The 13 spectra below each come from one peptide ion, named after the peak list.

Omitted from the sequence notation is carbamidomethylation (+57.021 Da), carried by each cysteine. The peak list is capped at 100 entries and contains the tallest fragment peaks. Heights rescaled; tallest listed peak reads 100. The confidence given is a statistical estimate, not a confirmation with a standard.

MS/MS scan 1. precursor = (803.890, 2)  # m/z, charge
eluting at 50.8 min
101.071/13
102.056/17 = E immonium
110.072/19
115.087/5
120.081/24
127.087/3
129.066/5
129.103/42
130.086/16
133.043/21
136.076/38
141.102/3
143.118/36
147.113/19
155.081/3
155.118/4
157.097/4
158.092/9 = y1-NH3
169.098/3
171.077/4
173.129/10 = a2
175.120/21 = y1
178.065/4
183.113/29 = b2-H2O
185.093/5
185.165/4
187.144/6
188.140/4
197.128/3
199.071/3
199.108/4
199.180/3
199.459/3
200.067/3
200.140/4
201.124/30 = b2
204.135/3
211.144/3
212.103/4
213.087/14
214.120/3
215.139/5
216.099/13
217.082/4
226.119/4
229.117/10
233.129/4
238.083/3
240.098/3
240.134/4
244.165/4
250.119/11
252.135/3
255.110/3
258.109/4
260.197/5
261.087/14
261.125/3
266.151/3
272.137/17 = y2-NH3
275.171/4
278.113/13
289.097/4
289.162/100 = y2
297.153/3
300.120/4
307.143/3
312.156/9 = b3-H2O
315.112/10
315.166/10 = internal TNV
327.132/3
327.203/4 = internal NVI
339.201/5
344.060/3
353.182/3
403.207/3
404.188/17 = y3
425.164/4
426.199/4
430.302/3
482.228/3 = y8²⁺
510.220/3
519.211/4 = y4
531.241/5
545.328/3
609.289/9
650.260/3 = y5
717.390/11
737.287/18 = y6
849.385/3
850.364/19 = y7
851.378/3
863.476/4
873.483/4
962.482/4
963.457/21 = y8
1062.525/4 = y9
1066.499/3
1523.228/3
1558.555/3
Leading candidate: ISETNVILSMDN[+0.9840]NR
Probability correct: 0.98
Other contenders: none
Cleavages seen: 10 of 13
Residues the ladder does not order: I1-S2, E3-N5

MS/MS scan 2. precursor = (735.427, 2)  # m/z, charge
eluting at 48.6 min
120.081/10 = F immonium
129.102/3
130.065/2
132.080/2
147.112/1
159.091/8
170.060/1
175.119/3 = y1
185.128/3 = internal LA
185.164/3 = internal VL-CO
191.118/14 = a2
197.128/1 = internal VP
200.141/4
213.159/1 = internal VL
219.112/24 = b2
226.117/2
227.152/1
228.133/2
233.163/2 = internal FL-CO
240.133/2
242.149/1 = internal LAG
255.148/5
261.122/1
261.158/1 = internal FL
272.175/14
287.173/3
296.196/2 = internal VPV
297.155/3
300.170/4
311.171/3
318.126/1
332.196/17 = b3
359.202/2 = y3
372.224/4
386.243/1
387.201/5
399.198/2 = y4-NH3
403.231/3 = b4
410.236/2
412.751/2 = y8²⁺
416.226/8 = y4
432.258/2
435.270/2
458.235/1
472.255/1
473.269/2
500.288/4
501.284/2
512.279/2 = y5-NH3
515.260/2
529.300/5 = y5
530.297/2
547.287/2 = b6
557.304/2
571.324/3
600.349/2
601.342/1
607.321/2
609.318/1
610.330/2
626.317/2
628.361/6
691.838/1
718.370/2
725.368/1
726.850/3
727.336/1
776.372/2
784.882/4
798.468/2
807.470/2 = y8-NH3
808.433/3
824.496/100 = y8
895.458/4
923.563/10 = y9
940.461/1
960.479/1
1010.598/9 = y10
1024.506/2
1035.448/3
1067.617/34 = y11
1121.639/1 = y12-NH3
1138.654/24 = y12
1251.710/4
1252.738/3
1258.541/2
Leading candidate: AFLAGSVPVVLGPSR
Probability correct: 0.99
Other contenders: none
Cleavages seen: 10 of 14
Residues the ladder does not order: A1-F2, P8-V10, P13-S14

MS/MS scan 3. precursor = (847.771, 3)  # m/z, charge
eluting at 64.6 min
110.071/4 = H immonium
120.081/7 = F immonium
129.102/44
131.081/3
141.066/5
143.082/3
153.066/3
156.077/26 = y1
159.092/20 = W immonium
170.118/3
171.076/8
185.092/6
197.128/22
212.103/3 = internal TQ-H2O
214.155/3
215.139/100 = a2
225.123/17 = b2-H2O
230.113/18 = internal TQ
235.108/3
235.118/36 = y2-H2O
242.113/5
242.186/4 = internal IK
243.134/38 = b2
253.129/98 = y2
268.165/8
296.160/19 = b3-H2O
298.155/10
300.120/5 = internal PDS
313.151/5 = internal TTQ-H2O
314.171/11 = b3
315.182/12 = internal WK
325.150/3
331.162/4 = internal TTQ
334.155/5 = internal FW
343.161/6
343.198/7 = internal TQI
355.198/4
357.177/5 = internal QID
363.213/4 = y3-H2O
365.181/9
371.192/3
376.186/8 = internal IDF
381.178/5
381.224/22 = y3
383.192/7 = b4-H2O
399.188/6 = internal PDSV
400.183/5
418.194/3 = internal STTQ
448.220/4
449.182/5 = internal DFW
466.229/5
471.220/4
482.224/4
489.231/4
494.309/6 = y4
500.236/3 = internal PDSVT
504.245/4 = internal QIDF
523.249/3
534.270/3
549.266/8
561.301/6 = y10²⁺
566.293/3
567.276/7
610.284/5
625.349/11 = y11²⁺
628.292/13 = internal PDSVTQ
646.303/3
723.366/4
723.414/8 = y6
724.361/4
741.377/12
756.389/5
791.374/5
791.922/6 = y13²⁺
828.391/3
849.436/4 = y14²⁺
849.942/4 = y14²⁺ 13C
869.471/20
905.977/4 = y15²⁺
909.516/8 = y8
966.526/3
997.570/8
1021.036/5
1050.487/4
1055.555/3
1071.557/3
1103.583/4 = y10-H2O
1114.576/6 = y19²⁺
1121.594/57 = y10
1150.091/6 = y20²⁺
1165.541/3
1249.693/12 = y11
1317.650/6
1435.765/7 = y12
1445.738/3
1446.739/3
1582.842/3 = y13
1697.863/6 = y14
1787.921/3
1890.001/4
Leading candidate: ELASTTQIDFWKPDSVTQIKPH
Probability correct: 0.99
Other contenders: none
Cleavages seen: 14 of 21
Residues the ladder does not order: E1-L2, S4-Q7, P13-D14, S15-V16, T17-Q18

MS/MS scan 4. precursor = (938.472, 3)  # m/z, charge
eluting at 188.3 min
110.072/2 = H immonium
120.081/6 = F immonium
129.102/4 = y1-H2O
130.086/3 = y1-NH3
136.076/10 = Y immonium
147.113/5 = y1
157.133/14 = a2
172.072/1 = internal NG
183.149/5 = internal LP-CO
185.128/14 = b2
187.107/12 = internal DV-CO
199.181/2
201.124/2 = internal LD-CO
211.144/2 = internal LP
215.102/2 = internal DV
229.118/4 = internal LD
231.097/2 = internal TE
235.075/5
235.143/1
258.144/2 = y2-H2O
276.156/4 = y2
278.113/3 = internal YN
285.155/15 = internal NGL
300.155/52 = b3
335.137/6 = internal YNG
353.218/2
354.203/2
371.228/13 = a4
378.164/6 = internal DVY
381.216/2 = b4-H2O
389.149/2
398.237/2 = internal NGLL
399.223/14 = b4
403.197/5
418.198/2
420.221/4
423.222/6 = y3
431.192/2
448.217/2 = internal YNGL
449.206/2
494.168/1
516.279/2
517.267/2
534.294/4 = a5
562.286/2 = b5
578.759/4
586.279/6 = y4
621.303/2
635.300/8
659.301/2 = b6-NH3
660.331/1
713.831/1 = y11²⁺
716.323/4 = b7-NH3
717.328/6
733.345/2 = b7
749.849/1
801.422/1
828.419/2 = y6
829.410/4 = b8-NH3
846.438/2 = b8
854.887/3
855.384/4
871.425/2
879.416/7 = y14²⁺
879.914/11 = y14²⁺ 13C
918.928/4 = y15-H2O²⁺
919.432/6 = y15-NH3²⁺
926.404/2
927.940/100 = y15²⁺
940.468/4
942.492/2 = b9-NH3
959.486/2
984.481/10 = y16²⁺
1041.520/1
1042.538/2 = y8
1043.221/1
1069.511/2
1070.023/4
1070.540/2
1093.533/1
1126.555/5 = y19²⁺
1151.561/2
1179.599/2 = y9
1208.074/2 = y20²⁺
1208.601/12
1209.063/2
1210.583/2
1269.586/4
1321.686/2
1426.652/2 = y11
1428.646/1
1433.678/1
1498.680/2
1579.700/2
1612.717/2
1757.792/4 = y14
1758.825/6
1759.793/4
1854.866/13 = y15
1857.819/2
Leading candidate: ALDVYNGLLPPYASCHLTELYFEK
Probability correct: 0.99
Other contenders: none
Cleavages seen: 16 of 23
Residues the ladder does not order: A1-L2, N6-G7, P11-A13, S14-C15, L17-T18, E19-L20

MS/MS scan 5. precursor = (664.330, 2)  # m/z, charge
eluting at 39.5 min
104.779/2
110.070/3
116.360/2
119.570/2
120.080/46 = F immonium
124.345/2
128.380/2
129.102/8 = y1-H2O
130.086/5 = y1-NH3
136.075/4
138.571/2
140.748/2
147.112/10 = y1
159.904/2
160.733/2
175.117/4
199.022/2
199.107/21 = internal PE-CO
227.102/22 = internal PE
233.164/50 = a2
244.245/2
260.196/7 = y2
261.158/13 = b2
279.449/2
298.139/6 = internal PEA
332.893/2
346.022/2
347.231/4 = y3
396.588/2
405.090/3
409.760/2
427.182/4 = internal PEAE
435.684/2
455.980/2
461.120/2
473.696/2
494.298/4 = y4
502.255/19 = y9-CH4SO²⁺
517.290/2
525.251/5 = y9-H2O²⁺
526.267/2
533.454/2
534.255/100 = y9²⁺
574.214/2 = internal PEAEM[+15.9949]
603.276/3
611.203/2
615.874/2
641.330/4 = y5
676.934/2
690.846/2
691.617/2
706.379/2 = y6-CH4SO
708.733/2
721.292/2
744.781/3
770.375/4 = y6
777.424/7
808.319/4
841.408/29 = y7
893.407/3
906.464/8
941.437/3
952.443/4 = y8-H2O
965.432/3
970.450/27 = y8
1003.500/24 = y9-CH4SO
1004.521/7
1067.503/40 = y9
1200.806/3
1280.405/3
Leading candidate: FLPEAEM[+15.9949]FSLK
Probability correct: 0.99
Other contenders: none
Cleavages seen: 9 of 10
Residues the ladder does not order: F1-L2

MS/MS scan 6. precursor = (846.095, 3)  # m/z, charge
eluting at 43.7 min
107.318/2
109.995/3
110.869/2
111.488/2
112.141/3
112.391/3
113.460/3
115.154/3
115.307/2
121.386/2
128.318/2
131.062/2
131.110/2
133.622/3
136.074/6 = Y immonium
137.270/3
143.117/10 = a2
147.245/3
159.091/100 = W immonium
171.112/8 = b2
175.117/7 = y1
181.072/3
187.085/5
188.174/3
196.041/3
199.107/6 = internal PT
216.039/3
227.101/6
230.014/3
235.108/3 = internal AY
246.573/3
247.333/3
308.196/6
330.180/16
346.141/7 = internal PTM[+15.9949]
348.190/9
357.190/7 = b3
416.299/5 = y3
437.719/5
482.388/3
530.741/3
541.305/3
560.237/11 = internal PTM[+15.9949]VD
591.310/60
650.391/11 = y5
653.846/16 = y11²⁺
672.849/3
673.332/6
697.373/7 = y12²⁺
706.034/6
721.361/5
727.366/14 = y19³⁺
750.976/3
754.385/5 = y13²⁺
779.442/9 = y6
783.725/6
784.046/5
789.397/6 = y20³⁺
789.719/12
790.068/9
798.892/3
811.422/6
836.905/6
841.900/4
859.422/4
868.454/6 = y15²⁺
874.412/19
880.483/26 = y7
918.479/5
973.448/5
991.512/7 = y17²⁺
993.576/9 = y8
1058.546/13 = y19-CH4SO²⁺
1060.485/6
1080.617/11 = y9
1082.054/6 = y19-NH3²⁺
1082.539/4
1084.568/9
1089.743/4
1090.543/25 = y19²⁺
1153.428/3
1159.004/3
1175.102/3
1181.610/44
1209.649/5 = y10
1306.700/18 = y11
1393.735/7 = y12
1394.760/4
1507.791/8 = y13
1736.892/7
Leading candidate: AVWPTM[+15.9949]VDINSPESLTEAYKLR
Probability correct: 0.99
Other contenders: none
Cleavages seen: 15 of 21
Residues the ladder does not order: A1-V2, P4-T5, M6-V7, D8-I9, A18-Y19, K20-L21

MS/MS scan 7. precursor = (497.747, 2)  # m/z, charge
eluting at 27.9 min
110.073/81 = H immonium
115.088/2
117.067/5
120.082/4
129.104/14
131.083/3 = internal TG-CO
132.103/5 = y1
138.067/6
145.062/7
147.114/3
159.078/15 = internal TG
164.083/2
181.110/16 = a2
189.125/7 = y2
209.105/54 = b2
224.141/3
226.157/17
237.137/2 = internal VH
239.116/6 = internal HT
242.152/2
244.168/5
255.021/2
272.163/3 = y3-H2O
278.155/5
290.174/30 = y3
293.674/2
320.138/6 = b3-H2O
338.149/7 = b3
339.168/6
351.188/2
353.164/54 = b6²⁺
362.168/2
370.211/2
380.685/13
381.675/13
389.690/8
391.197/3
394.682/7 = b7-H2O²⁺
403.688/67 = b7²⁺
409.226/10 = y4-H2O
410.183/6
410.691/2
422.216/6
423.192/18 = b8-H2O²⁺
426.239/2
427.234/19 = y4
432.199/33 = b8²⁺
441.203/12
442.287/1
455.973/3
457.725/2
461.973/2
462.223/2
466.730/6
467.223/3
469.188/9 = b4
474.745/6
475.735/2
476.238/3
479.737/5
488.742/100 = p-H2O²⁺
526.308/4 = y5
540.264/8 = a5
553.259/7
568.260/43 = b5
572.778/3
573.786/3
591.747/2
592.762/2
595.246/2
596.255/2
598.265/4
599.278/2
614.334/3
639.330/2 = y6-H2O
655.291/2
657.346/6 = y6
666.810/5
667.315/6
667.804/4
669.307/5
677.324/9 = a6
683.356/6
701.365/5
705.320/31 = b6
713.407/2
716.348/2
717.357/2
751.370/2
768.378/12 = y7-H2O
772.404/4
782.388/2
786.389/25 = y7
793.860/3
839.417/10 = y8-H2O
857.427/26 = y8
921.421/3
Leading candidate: HAEMVHTGL
Probability correct: 0.99
Other contenders: none
Cleavages seen: 8 of 8
Residues the ladder does not order: none

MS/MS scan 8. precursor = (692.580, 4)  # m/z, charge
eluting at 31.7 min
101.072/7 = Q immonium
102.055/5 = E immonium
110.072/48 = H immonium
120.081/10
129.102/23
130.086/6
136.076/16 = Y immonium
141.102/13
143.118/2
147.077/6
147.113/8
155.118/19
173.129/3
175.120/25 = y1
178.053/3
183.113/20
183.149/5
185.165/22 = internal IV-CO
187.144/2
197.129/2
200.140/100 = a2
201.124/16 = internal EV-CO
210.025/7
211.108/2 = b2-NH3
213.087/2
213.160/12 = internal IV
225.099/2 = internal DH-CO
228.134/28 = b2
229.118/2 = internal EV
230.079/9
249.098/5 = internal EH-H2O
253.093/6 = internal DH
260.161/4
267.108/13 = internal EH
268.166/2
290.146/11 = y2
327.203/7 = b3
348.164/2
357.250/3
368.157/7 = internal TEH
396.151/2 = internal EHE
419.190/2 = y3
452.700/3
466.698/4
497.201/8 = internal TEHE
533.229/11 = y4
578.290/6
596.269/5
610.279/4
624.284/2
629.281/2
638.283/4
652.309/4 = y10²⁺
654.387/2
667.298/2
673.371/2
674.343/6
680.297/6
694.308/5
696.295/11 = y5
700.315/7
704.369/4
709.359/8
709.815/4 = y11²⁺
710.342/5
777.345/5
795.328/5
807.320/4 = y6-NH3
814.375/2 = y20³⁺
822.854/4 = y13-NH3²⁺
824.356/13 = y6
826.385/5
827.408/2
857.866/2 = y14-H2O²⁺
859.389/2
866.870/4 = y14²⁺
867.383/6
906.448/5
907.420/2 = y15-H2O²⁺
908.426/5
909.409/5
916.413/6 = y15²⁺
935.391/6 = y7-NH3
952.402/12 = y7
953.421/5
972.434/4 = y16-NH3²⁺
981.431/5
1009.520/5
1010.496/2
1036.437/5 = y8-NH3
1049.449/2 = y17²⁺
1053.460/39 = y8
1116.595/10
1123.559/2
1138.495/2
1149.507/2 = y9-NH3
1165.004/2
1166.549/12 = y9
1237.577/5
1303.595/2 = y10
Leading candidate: NIVITEHEVAQDDHLTQQYNEDR
Probability correct: 0.99
Other contenders: none
Cleavages seen: 16 of 22
Residues the ladder does not order: N1-I2, I4-E6, H7-E8, A10-D12

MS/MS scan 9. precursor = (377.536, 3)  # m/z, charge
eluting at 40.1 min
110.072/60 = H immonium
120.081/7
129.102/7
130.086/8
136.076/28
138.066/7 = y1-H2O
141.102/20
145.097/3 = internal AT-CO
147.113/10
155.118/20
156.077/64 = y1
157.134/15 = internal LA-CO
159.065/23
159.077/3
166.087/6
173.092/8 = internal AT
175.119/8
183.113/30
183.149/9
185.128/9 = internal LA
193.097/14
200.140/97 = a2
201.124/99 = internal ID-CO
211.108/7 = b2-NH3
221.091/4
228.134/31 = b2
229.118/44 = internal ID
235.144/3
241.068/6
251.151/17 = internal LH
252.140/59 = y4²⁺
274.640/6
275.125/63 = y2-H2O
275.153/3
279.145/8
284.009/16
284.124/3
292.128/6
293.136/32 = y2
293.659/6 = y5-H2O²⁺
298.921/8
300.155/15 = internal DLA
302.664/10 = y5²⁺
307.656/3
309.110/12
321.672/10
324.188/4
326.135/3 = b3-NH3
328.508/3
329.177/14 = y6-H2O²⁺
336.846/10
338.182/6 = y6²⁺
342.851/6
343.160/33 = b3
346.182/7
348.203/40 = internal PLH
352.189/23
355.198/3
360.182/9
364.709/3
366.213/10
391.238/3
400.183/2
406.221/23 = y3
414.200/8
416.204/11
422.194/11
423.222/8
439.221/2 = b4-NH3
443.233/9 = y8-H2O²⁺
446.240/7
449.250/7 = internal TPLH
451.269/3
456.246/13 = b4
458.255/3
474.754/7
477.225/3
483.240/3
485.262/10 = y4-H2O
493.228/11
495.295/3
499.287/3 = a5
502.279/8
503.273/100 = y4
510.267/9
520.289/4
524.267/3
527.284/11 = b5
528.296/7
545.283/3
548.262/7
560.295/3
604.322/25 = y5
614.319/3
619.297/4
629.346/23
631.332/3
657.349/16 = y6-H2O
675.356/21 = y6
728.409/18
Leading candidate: NIDLATPLHH
Probability correct: 0.99
Other contenders: none
Cleavages seen: 8 of 9
Residues the ladder does not order: N1-I2

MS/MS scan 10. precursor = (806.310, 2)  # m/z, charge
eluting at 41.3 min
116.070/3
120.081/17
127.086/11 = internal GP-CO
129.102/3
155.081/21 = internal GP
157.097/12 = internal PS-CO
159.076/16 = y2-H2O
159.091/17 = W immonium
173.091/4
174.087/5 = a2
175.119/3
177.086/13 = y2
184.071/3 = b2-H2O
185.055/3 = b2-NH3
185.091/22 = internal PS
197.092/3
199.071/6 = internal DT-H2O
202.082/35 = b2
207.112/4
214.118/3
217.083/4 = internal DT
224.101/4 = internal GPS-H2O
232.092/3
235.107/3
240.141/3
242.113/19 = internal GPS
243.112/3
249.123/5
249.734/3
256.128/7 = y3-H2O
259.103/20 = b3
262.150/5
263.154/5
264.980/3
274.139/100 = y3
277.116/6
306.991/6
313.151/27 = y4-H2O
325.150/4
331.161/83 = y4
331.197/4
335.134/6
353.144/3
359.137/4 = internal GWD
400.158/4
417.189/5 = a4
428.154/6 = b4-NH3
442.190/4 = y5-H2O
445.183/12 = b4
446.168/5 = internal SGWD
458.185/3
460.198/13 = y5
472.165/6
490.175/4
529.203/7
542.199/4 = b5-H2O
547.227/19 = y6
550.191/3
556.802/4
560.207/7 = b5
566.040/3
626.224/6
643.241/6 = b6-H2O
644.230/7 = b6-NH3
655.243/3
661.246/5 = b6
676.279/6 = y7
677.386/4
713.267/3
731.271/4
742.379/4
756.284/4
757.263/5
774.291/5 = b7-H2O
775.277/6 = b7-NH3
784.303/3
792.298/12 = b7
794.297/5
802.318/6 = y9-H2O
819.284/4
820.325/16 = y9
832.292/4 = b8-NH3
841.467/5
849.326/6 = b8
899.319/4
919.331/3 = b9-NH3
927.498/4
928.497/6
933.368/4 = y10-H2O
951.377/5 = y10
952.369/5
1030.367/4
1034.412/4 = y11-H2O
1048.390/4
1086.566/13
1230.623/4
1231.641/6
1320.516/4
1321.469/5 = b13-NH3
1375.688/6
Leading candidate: NSGWDTMGSESEGPSA
Probability correct: 0.99
Other contenders: none
Cleavages seen: 13 of 15
Residues the ladder does not order: N1-S2, S15-A16

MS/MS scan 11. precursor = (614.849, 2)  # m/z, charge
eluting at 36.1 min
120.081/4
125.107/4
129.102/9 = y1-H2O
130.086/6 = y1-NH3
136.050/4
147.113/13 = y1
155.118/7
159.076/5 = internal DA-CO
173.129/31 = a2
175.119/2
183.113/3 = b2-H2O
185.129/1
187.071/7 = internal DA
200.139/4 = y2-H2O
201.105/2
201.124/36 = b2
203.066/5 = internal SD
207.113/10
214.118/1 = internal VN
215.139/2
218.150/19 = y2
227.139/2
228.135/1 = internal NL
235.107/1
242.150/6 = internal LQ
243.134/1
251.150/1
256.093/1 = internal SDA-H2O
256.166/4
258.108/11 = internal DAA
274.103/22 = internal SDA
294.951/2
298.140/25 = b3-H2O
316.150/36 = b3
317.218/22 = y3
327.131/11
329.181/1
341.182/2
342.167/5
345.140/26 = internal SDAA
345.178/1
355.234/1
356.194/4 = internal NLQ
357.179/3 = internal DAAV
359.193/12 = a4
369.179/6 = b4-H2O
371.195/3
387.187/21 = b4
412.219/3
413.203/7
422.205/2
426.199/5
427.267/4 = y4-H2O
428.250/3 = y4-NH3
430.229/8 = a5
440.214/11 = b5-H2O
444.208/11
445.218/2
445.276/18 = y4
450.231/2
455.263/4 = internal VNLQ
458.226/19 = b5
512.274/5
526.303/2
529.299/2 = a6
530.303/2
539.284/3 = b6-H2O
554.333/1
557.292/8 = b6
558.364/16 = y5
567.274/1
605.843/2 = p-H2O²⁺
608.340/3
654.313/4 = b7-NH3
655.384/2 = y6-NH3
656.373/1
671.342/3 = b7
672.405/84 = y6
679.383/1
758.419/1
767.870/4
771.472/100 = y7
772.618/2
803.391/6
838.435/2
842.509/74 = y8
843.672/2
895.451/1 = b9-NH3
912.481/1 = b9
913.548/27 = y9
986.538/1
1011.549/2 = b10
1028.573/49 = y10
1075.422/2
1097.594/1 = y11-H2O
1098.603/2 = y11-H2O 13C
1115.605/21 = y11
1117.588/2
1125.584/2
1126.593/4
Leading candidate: LSDAAVNLQVAK
Probability correct: 0.99
Other contenders: none
Cleavages seen: 11 of 11
Residues the ladder does not order: none

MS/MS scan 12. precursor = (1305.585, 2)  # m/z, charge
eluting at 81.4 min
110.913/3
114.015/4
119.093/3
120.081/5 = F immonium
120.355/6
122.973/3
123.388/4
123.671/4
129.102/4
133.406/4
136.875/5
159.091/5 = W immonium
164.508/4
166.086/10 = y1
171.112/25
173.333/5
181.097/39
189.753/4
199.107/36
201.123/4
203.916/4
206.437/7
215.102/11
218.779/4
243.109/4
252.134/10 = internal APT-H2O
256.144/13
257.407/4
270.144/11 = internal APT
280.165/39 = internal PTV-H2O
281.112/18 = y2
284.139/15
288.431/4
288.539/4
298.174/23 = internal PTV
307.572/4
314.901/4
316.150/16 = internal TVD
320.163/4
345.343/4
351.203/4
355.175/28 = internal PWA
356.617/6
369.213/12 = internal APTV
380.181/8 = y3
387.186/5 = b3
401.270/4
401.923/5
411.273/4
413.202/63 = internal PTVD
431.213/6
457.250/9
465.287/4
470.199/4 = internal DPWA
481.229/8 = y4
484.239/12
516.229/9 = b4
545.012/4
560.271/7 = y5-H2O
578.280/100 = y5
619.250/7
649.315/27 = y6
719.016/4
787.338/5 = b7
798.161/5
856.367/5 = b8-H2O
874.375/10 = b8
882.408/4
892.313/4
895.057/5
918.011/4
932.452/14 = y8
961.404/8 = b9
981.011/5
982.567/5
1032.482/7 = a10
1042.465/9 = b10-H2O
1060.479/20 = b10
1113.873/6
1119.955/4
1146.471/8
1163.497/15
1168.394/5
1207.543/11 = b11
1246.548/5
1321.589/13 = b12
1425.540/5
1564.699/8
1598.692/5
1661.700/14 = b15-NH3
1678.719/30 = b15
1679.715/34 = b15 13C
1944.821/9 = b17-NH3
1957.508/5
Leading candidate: KEEEPSSSSVFNQNDPWAPTVDF
Probability correct: 0.99
Other contenders: none
Cleavages seen: 15 of 22
Residues the ladder does not order: K1-E3, P5-S7, Q13-D15, P16-W17

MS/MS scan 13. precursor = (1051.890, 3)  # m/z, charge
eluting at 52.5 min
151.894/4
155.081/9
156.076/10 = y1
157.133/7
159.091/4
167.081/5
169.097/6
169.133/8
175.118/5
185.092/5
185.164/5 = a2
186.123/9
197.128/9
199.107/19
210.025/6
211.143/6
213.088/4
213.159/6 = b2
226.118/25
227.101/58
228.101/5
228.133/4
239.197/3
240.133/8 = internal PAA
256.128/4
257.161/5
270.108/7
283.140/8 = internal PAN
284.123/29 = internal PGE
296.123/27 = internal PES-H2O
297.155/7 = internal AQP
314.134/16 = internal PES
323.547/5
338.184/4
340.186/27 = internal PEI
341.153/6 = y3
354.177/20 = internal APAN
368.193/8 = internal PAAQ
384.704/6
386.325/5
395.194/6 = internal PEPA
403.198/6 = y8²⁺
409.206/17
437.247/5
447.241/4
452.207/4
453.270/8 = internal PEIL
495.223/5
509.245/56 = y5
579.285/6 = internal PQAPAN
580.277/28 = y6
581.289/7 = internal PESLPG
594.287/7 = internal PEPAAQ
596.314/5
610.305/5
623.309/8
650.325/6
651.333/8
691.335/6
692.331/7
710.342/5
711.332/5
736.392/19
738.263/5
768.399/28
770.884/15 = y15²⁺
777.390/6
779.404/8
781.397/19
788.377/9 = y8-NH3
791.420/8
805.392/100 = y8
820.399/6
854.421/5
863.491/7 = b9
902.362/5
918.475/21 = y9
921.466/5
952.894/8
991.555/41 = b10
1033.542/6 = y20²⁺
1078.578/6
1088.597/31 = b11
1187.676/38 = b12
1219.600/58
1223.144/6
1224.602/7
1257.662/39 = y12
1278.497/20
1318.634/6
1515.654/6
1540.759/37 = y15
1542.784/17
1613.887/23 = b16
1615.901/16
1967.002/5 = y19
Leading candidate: VLGKPEPAAQPVPESLPGEPEILPQAPANAH
Probability correct: 0.90
Other contenders: none
Cleavages seen: 13 of 30
Residues the ladder does not order: V1-L2, G3-A9, P13-L16, P17-E19, P20-I22, P24-Q25, P27-A28, N29-A30

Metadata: The analysed material came from Homo sapiens. Fragmentation mode: HCD.